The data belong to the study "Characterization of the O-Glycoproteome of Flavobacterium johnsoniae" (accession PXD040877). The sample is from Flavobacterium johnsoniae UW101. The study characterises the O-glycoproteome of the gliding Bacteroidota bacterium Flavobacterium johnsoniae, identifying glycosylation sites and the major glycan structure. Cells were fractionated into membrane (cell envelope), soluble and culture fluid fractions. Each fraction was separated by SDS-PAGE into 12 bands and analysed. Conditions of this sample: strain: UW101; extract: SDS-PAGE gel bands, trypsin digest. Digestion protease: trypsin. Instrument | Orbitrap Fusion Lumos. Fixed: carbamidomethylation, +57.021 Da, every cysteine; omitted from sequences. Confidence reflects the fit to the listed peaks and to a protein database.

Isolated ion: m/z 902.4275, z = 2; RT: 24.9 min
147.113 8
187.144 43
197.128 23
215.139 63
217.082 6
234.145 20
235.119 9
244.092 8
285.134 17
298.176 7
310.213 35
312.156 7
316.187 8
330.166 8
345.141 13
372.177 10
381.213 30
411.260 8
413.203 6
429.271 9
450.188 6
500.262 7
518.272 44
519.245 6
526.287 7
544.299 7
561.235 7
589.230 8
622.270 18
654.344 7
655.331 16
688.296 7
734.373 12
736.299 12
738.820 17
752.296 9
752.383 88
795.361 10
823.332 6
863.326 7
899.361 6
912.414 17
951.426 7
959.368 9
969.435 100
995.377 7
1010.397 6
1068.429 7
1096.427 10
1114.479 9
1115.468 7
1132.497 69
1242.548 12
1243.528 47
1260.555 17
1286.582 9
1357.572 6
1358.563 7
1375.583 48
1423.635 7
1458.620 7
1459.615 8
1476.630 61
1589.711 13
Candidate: LTITDQYGCPHHFSK (very strong, 99%)
Formula: C80H118N22O24S; Calculated mass: 1802.8410 Da; Mass error: -0.3 ppm; Bonds covered: 13 of 14; From protein: Two component regulator three Y domain protein (Fjoh_0602, A5FMD2); Residues the ladder does not order: L1-T2
Fragment assignments: y1 = 147.11, a2 = 187.14, b2-H2O = 197.13, b2 = 215.14, int(TD) = 217.08, y2 = 234.15, int(PH) = 235.12, int(DQ) = 244.09, int(HF) = 285.13, int(TIT-H2O) = 298.18, b3-H2O = 310.21, int(ITD-H2O) = 312.16, int(TIT) = 316.19, int(ITD) = 330.17, int(TDQ) = 345.14, int(PHH) = 372.18, y3 = 381.21, b4-H2O = 411.26, b4 = 429.27, y4-H2O = 500.26, y4 = 518.27, int(PHHF) = 519.25, b5-H2O = 526.29, b5 = 544.30, y10-NH3²⁺ = 622.27, b6-H2O = 654.34, y5 = 655.33, y11²⁺ = 688.30, y6-H2O = 734.37, y12²⁺ = 738.82, y6 = 752.38, y13²⁺ = 795.36, y7 = 912.41, y8-H2O = 951.43, y8 = 969.44, y9-H2O = 1114.48, y9-NH3 = 1115.47, y9 = 1132.50, y10-H2O = 1242.55, y10-NH3 = 1243.53, y10 = 1260.56, b11 = 1286.58, y11-H2O = 1357.57, y11-NH3 = 1358.56, y11 = 1375.58, b12 = 1423.64, y12-H2O = 1458.62, y12-NH3 = 1459.62, y12 = 1476.63, y13 = 1589.71